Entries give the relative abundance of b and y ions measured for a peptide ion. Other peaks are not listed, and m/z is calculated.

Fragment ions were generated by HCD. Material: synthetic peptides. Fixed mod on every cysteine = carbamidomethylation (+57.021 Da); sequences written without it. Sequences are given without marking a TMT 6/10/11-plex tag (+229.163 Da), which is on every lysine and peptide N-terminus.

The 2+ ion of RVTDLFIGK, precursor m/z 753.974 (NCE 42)
351.211 70 [b4++]
376.276 719 [y1]
386.271 450 [b1]
433.297 589 [y2]
485.340 70 [b2]
546.381 210 [y3]
693.450 160 [y4]
701.414 999 [b4]
806.534 280 [y5]
814.498 80 [b5]
921.561 60 [y6]
961.567 60 [b6]
1131.672 70 [b8]

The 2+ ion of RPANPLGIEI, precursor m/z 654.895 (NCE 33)
132.102 20 [y1]
261.145 60 [y2]
374.229 20 [y3]
383.232 100 [b5++]
386.271 90 [b1]
439.774 220 [b6++]
468.285 480 [b7++]
524.827 519 [b8++]
554.361 10 [b3]
589.348 999 [b9++]
641.387 60 [y6]
668.404 120 [b4]
878.541 70 [b6]
923.520 20 [y9]
935.562 150 [b7]
1048.646 90 [b8]
1177.689 30 [b9]

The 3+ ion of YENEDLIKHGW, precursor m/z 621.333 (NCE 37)
205.097 30 [y1]
262.119 50 [y2]
378.721 20 [y4++]
393.234 120 [b1]
399.178 200 [y3]
435.263 20 [y5++]
491.805 40 [y6++]
522.276 180 [b2]
549.319 10 [y7++]
636.319 210 [b3]
732.411 589 [b8++]
756.435 250 [y4]
765.362 150 [b4]
800.940 20 [b9++]
869.519 90 [y5]
880.389 999 [b5]
982.604 20 [y6]
993.473 300 [b6]
1097.630 20 [y7]
1106.557 120 [b7]